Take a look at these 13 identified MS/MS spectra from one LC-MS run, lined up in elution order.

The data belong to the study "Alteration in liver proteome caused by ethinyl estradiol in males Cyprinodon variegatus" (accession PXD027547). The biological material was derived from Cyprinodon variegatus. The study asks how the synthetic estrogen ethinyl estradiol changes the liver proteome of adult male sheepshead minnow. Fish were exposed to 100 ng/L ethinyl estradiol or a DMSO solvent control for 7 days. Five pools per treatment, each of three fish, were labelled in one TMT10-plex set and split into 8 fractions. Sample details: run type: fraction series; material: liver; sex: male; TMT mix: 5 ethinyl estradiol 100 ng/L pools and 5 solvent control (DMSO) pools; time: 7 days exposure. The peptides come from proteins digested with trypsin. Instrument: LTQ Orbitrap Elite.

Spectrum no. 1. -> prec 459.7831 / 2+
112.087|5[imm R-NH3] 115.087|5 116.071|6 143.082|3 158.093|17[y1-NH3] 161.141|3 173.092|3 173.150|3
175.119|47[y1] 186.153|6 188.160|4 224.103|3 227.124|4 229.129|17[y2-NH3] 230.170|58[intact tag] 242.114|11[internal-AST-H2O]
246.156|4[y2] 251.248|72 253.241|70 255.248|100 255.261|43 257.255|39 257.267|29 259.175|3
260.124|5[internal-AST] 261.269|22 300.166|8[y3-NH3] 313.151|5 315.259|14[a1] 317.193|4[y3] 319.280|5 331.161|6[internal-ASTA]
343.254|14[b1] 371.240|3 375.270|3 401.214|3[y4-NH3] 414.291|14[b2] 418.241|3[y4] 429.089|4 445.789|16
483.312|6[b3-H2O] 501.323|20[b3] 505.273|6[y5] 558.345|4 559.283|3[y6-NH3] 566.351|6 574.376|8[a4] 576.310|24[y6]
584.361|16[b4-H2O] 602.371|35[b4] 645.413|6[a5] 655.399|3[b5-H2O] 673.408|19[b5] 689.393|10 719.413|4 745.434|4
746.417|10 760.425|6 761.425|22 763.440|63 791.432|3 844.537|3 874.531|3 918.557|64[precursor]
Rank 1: [+229.1629]-IASTAAR
Confidence in the match: 0.99

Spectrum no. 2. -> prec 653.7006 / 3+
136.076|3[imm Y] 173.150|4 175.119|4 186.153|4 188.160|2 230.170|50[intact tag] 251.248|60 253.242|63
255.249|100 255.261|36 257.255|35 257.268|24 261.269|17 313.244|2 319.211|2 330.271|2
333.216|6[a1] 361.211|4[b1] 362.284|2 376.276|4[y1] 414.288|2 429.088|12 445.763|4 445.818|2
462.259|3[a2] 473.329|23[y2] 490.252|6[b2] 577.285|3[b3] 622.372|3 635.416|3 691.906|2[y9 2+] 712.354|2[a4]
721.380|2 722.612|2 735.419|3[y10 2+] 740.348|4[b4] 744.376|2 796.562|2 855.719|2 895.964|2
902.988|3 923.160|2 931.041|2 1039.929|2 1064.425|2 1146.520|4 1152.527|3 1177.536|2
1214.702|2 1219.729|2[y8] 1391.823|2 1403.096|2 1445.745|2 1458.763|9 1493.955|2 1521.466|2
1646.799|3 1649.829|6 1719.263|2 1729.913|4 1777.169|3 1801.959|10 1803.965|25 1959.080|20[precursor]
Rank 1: [+229.1629]-MESYGTSSGK[+229.1629]PK[+229.1629]
Confidence in the match: 0.90

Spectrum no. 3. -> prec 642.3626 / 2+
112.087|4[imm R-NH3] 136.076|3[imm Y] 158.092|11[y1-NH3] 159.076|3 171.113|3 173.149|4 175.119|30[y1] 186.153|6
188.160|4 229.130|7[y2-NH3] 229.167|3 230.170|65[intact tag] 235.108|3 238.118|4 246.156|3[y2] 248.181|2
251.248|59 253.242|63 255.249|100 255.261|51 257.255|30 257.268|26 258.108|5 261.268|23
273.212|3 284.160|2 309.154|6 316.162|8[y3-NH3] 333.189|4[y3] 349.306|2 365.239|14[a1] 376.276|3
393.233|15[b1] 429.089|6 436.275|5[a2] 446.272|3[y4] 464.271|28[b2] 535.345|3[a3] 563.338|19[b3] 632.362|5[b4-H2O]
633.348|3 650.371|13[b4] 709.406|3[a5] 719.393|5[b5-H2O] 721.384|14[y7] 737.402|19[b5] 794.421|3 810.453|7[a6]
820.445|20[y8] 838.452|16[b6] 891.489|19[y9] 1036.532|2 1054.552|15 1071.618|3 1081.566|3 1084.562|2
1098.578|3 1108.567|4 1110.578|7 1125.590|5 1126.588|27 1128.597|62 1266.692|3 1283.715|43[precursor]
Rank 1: [+229.1629]-YAVSSTLSAR
Confidence in the match: 0.99

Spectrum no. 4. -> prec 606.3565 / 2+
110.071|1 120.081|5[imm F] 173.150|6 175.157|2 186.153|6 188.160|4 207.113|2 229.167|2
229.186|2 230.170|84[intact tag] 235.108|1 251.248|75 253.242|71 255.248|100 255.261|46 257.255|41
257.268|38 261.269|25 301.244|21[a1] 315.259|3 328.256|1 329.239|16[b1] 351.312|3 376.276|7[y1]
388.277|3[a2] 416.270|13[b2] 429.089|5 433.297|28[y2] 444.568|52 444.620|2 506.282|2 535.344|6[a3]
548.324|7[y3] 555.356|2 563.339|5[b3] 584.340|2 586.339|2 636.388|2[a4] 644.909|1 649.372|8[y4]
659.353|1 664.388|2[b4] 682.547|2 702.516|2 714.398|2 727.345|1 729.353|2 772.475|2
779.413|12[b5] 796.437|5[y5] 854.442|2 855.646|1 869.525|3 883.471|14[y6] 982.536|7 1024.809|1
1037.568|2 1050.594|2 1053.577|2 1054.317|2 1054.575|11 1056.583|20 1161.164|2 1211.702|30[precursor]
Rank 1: [+229.1629]-VSFTDGK[+229.1629]
Confidence in the match: 0.99

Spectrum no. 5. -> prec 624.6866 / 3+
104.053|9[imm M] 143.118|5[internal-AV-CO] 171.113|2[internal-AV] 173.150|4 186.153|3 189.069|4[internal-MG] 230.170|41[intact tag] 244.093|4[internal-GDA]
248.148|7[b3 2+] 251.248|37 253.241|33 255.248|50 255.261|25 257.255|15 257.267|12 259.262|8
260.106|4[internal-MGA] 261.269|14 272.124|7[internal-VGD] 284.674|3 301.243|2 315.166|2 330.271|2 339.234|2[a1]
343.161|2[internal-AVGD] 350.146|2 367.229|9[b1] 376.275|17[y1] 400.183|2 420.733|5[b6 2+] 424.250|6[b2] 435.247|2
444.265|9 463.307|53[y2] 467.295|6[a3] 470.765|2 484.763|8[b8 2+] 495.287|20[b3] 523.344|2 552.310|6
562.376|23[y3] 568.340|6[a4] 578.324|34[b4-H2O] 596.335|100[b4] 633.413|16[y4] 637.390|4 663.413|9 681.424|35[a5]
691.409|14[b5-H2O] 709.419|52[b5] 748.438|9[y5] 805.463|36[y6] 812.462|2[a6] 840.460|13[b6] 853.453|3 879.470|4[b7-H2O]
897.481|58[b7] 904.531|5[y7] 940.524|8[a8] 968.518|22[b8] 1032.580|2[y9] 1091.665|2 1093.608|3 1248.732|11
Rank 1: [+229.1629]-HGATIMGAVGDAVSK[+229.1629]
Confidence in the match: 0.99

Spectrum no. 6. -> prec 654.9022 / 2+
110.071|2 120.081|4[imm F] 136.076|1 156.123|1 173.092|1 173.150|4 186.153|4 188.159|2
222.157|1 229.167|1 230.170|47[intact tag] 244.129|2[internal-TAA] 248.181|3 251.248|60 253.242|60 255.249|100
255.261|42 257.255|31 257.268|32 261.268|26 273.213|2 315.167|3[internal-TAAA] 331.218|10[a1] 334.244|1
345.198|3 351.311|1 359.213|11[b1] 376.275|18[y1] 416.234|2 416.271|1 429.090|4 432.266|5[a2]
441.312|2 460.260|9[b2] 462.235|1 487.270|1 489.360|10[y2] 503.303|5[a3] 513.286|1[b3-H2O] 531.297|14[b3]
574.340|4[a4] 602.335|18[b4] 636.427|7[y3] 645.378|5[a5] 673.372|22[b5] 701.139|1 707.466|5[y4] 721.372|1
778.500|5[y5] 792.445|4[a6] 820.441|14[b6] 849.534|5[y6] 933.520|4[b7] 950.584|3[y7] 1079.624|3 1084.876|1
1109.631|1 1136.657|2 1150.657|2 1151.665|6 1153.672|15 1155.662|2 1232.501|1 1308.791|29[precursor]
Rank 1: [+229.1629]-ETAAAFLK[+229.1629]
Confidence in the match: 0.99

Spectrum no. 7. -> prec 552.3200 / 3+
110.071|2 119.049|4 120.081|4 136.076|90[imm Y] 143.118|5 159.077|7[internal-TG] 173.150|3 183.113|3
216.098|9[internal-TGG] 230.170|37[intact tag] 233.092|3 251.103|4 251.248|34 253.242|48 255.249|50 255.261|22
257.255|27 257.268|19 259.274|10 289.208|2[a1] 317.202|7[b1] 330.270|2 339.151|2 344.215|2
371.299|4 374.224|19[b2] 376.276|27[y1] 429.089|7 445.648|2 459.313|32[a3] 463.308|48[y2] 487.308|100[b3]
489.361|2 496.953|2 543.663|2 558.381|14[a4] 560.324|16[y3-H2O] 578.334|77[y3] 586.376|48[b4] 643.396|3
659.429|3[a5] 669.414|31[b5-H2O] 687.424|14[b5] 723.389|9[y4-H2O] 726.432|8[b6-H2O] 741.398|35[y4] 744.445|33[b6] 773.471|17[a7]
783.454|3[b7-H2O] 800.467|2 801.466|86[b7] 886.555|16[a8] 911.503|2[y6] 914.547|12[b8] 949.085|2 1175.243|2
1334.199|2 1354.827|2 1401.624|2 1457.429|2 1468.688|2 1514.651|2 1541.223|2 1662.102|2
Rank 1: [+229.1629]-SGLVTGGLYDSK[+229.1629]
Confidence in the match: 0.99

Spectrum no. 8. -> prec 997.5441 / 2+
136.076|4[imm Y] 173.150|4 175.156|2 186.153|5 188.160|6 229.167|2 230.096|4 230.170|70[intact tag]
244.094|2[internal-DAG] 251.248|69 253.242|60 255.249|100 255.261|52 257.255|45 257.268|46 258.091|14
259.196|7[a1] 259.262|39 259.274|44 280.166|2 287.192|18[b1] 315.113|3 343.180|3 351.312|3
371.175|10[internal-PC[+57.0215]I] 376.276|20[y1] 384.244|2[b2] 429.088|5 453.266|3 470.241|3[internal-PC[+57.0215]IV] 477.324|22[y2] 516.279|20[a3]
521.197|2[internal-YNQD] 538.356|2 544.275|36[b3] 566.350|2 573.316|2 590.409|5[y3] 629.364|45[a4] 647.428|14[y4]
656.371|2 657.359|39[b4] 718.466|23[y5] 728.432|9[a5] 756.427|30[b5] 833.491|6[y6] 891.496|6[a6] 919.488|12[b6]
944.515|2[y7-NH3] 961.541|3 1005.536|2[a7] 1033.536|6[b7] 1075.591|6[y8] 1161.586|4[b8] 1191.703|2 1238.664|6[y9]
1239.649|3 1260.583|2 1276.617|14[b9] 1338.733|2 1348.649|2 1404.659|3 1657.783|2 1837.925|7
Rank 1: [+229.1629]-GPC[+57.0215]IVYNQDAGLTK[+229.1629]
Confidence in the match: 0.99

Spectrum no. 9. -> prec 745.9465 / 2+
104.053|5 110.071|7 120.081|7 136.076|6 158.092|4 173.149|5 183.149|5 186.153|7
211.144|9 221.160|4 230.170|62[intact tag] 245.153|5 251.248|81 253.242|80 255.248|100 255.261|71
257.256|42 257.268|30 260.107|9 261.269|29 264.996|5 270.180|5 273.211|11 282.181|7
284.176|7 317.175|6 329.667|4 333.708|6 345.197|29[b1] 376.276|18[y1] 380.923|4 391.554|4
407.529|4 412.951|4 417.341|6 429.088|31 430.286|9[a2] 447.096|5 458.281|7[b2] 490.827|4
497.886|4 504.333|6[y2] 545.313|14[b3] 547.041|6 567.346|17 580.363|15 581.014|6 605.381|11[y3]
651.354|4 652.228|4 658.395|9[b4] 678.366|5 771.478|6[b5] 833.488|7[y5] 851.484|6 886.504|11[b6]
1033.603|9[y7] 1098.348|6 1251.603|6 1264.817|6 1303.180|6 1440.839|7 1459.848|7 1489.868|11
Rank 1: [+229.1629]-DLSLLDTQK[+229.1629]
Confidence in the match: 0.90

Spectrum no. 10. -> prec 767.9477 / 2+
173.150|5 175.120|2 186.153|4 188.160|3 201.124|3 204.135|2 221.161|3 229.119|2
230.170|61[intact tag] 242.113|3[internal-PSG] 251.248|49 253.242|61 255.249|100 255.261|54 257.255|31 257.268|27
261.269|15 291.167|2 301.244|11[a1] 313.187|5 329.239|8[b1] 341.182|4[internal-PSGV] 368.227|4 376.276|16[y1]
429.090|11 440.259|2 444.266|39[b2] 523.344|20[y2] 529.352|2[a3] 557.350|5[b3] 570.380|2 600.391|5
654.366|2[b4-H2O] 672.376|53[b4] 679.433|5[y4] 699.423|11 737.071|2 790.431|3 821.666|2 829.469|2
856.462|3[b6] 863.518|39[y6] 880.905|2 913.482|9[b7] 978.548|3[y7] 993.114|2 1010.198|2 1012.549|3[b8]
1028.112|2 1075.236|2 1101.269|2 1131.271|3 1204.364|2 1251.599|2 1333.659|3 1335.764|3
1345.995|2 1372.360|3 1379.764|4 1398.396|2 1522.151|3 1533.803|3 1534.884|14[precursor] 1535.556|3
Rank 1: [+229.1629]-VDIDPSGVFK[+229.1629]
Confidence in the match: 0.99

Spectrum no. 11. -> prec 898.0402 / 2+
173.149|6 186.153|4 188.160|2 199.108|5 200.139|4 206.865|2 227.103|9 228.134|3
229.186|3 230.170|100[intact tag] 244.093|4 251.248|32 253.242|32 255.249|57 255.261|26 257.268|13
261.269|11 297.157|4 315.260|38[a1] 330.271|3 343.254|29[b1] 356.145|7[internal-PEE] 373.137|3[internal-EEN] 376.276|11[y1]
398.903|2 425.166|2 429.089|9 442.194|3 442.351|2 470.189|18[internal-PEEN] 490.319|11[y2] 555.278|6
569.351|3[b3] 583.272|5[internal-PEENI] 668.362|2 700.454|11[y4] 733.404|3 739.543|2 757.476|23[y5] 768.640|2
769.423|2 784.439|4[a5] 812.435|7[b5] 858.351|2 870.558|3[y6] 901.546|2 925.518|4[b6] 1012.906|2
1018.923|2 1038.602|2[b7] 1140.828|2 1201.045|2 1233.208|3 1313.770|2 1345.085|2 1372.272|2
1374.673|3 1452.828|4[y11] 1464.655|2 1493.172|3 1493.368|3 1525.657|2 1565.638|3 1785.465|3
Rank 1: [+229.1629]-IPEENILGPLNK[+229.1629]
Confidence in the match: 0.99

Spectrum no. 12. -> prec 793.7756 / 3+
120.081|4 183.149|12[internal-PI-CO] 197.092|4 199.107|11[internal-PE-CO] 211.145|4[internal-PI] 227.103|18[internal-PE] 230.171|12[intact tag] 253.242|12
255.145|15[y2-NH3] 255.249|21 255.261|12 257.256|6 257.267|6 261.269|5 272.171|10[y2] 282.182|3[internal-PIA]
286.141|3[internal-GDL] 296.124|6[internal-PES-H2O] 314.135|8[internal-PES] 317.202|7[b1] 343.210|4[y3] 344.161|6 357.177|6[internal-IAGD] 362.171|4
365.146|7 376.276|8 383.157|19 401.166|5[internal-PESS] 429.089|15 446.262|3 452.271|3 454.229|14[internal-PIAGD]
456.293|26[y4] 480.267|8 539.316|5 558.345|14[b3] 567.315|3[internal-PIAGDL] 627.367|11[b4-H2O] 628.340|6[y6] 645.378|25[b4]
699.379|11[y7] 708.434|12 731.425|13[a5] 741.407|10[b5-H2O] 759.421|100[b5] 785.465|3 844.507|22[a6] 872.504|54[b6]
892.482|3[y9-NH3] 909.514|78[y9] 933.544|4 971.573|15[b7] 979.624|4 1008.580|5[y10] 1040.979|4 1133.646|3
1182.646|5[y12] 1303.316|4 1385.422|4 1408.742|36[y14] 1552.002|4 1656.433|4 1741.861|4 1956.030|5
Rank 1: [+229.1629]-SQLSNLVPESSVPIAGDLAPR
Confidence in the match: 0.99

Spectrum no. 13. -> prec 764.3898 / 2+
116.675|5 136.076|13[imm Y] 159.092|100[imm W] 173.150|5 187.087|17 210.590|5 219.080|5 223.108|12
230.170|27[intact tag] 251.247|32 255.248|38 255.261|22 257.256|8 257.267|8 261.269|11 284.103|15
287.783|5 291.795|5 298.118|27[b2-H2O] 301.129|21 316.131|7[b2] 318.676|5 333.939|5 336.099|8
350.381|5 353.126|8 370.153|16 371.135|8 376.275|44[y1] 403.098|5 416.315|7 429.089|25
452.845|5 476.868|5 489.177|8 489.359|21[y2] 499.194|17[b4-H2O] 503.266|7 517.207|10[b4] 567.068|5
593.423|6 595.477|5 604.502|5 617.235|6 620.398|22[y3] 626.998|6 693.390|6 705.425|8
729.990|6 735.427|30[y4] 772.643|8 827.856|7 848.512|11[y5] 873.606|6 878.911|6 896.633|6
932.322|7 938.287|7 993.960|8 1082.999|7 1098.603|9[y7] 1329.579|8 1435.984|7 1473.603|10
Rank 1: [+42.0106]-SWNSYIDMLK[+229.1629]
Confidence in the match: 0.99